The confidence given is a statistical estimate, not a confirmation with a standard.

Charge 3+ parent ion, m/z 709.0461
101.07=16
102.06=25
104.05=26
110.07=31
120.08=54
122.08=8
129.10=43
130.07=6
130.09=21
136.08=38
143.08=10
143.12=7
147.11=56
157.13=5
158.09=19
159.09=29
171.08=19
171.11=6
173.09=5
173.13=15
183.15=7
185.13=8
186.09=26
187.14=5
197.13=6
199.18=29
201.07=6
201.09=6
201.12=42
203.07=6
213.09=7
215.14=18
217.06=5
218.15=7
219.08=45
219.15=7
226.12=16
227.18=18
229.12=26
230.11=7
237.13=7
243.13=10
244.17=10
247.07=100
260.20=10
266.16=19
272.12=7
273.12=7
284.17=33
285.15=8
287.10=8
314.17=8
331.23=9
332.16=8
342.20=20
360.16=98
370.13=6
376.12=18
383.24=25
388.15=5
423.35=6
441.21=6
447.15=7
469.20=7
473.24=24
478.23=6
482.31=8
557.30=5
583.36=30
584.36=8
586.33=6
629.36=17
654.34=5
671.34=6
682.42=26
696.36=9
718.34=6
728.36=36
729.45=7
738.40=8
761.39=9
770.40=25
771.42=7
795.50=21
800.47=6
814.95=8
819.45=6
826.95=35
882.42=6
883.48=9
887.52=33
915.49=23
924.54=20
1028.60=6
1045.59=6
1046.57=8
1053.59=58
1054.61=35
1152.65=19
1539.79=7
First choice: MDILLN[Deamidated]GNTVEELVTVVHK
How sure: 85%
Other contenders: MDILLNGN[Deamidated]TVEELVTVVHK (prob. 15%)
Same sequence; the site is what is uncertain.
Mods: deamidation on N6; Backbone bonds with an ion: 14 of 18; Taxon: Homo sapiens; Precursor neutral mass: 2124.116 Da
What each peak is (first sequence):
  102.06 immonium E
  104.05 immonium M
  110.07 immonium H
  129.10 y1-H2O
  130.09 y1-NH3
  147.11 y1
  173.13 internal TV-CO
  199.18 internal IL-CO
  201.12 internal TV
  215.14 internal EL-CO
  219.08 a2
  227.18 internal IL
  229.12 internal DI
  237.13 internal VH
  243.13 internal EL
  247.07 b2
  266.16 y2-H2O
  273.12 internal GNT
  284.17 y2
  287.10 internal N[Deamidated]GN
  332.16 a3
  342.20 internal DIL
  360.16 b3
  383.24 y3
  388.15 internal N[Deamidated]GNT
  473.24 b4
  482.31 y4
  583.36 y5
  586.33 b5
  682.42 y6
  761.39 y14-H2O 2+
  770.40 y14 2+
  795.50 y7
  826.95 y15 2+
  883.48 y16 2+
  924.54 y8
  1053.59 y9
  1152.65 y10
  1539.79 y14

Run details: Sample source (organism): Homo sapiens. The proteins had been digested by trypsin. Fragmentation: HCD.